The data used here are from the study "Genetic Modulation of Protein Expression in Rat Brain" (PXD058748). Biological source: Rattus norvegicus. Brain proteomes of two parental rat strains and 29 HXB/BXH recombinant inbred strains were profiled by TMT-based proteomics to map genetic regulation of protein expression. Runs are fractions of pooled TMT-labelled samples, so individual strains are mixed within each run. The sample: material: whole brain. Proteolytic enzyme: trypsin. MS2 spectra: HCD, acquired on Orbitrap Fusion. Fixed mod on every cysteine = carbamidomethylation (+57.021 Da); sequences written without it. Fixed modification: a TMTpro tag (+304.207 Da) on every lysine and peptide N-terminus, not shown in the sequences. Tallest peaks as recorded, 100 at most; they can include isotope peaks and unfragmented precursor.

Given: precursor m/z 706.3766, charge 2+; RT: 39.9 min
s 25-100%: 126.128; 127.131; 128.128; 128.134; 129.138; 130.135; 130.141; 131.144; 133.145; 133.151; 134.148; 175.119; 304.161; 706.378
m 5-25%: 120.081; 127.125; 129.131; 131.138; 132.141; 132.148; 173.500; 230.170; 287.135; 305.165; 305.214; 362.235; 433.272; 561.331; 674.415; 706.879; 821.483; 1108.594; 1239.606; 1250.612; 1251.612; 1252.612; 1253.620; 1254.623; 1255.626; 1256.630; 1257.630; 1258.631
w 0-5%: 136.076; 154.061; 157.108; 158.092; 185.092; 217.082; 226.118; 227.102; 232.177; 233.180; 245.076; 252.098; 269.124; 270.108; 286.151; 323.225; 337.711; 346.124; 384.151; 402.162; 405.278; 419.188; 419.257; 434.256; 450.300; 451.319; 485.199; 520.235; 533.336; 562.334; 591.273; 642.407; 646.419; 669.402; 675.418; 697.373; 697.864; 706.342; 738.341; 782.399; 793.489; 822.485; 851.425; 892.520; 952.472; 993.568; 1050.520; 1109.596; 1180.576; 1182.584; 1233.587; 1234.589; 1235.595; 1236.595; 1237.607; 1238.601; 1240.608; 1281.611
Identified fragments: 175.119 (y1), 304.161 (y2), 419.188 (y3), 520.235 (y4), 591.273 (y5), 738.341 (y6), 851.425 (y7), 1050.520 (y9), 362.235 (b1), 433.272 (b2), 561.331 (b3), 674.415 (b4), 821.483 (b5), 892.520 (b6), 993.568 (b7), 1108.594 (b8), 157.108 (y1-H2O), 158.092 (y1-NH3), 286.151 (y2-H2O), 287.135 (y2-NH3), 402.162 (y3-NH3), 405.278 (a2), 533.336 (a3), 646.419 (a4), 793.489 (a5), 697.373 (precursor-H2O²⁺), 697.864 (precursor-NH3²⁺), 706.378 (precursor²⁺), 217.082 (int TD), 245.076 (int DE), 346.124 (int TDE), 120.081 (imm. F), 305.214 (cleaved tag), 126.128 (reporter), 127.125 (reporter), 127.131 (reporter), 128.128 (reporter), 128.134 (reporter), 129.131 (reporter), 129.138 (reporter), 130.135 (reporter), 130.141 (reporter), 131.138 (reporter), 131.144 (reporter), 132.141 (reporter), 132.148 (reporter), 133.145 (reporter), 133.151 (reporter), 134.148 (reporter), 305.165 (y2 iso1), 562.334 (b3 iso1), 675.418 (b4 iso1), 706.879 (precursor²⁺ iso1), 822.485 (b5 iso1), 1109.596 (b8 iso1)
Putative IDs:
1) GAQLFATDER (almost certain)
Molecular formula: C55[13C]7H99N15[15N]2O20 | Calculated mass: 1410.7428 Da | Precursor error: -2.9 ppm | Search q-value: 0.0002 | Protein's organism: Rattus norvegicus | Observed mass: 1410.739 Da | Order not shown by the fragments: none